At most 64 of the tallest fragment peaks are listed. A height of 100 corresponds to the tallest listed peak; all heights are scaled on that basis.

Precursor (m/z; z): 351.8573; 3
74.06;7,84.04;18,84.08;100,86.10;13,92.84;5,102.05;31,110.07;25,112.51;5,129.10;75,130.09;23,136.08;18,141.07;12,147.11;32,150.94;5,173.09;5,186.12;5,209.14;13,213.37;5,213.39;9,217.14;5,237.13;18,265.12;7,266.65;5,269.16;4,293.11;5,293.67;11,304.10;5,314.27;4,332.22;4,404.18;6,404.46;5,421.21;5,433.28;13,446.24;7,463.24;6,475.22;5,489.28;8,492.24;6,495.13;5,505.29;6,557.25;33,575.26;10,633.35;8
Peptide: KYEAETGKK (high, 99%)
Modifications: none
Formula: C46H76N12O16
Explained intensity: 61%
Precursor neutral mass: 1052.550 Da
Order not fixed by the main ion series: Y2-E3, G7-K8
Fragment annotation: 147.11 y1; 74.06 y1(2+); 332.22 y3; 433.28 y4; 217.14 y4(2+); 633.35 y6; 463.24 y8(2+); 421.21 b3; 492.24 b4; 129.10 y1-H2O; 130.09 y1-NH3; 404.18 b3-NH3; 475.22 b4-NH3; 84.04 imm(E-H2O); 84.08 imm(K-NH3); 102.05 imm(E); 136.08 imm(Y)

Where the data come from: The sample was prepared from Maribacter sp. MAR_2009_72. Conditions of this sample: strain: MAR_2009_72 (DSM 29384); material: cells; medium: HaHa_100V with 0.3 g/L casamino acids; treatment: galactose; dose: 2 g/L; time: harvest at OD600 0.25. Protease for the digest: trypsin. Fragmentation was carried out by HCD, with Q Exactive HF as the instrument.